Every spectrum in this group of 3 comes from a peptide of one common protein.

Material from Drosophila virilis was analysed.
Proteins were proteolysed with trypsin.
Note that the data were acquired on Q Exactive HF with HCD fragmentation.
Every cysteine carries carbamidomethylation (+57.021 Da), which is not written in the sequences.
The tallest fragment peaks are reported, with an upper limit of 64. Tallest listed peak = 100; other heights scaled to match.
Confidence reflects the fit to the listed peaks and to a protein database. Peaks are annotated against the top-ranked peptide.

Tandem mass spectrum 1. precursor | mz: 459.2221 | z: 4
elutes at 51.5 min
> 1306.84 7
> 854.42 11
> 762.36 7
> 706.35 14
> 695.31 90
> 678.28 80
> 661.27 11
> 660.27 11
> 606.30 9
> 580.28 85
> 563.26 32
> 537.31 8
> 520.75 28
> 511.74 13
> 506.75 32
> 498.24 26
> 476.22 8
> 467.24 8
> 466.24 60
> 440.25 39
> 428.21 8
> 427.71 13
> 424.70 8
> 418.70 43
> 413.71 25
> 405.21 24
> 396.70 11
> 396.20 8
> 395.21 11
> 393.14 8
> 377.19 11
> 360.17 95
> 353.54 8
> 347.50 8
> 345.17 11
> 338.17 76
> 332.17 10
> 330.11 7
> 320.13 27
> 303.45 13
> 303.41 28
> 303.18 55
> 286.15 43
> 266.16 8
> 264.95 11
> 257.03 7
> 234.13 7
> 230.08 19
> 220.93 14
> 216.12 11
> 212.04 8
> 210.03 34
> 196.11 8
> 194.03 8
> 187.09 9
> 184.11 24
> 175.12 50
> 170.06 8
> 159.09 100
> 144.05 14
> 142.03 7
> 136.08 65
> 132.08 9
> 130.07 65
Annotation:
- 175.12: y1 +R
- 303.18: y2 +Q
- 466.24: y3 +Y
- 580.28: y4 +N
- 695.31: y5 +D
- 266.16: b2 +HK
- 395.21: b3 +E
- 606.30: b5 +PN
- 854.42: b7 +TF
- 427.71: b7++
- 520.75: b8++ +W
- 347.50: b8+++
- 286.15: y2-NH3
- 563.26: y4-NH3
- 678.28: y5-NH3
- 377.19: b3-H2O
- 345.17: b6-H2O++
- 418.70: b7-H2O++
- 511.74: b8-H2O++
- 230.08: int DN
- 393.14: int DNY
- 136.08: Y immonium
- 159.09: W immonium
Candidate: HKEPNTFWVDNYQR
Estimated confidence: 99%

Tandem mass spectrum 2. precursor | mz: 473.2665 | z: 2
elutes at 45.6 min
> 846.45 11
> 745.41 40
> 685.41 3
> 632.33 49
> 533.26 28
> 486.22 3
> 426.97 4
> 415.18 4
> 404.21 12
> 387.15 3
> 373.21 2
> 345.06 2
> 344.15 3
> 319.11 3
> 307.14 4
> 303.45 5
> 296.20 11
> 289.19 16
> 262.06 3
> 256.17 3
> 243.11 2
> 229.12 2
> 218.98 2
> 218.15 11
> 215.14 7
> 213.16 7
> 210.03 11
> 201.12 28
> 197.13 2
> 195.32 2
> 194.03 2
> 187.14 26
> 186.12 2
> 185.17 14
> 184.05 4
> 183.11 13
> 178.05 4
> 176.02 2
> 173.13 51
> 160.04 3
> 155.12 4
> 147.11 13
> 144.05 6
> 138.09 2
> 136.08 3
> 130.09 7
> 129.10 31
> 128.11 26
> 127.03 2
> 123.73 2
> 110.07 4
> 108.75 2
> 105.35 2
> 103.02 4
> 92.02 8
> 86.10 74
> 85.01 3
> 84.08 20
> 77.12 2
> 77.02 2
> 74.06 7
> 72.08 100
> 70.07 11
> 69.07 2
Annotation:
- 147.11: y1 +K
- 218.15: y2 +A
- 289.19: y3 +A
- 404.21: y4 +D
- 533.26: y5 +E
- 632.33: y6 +V
- 745.41: y7 +I
- 373.21: y7++
- 846.45: y8 +T
- 201.12: b2 +VT
- 129.10: y1-H2O
- 130.09: y1-NH3
- 183.11: b2-H2O
- 296.20: b3-H2O
- 173.13: a2
- 185.17: int IV-CO
- 187.14: int TI-CO
- 197.13: int TI-H2O
- 213.16: int IV
- 215.14: int TI
- 229.12: int VE
- 344.15: int VED
- 387.15: int EDAA
- 415.18: int VEDA
- 72.08: V immonium
- 74.06: T immonium
- 84.08: K-NH3 immonium
- 86.10: L/I immonium
Candidate: VTIVEDAAK
Estimated confidence: 99%

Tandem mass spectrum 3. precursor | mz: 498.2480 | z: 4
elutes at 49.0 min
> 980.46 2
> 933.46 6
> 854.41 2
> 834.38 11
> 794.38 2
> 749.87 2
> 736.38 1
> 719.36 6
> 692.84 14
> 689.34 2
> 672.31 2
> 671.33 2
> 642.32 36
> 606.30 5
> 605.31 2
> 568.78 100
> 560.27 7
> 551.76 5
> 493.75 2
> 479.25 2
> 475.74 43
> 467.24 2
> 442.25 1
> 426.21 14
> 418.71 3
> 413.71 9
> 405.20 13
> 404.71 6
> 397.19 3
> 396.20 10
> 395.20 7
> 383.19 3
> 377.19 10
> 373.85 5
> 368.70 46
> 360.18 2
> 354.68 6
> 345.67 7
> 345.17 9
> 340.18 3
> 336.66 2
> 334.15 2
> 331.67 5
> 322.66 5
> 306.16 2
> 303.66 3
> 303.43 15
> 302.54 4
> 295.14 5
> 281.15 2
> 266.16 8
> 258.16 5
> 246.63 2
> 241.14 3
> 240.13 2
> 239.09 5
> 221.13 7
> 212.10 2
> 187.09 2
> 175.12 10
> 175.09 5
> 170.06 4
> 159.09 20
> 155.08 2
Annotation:
- 175.12: y1 +R
- 736.38: y5
- 368.70: y5++
- 426.21: y6++ +D
- 475.74: y7++ +V
- 568.78: y8++ +W
- 642.32: y9++ +F
- 692.84: y10++ +T
- 266.16: b2 +HK
- 395.20: b3 +E
- 246.63: b4++ +P
- 606.30: b5 +N
- 303.66: b5++
- 854.41: b7 +TF
- 442.25: y3-NH3
- 605.31: y4-NH3
- 719.36: y5-NH3
- 360.18: y5-NH3++
- 834.38: y6-NH3
- 933.46: y7-NH3
- 467.24: y7-NH3++
- 560.27: y8-NH3++
- 377.19: b3-H2O
- 295.14: b5-NH3++
- 689.34: b6-H2O
- 345.17: b6-H2O++
- 345.67: b6-NH3++
- 418.71: b7-H2O++
- 493.75: p-H2O++++
- 212.10: int PN
- 306.16: int FW-CO
- 334.15: int FW
- 159.09: W immonium
Candidate: HKEPNTFWVDNYQRR
Estimated confidence: 99%

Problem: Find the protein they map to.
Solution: Exosome complex component RRP40 (Dvir\GJ22758, B4LVK2).

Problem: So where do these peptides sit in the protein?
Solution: VTIVEDAAK (14-22), HKEPNTFWVDNYQR (49-62), HKEPNTFWVDNYQRR (49-63).

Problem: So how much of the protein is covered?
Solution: The covered part amounts to 24 of 232 residues (10%).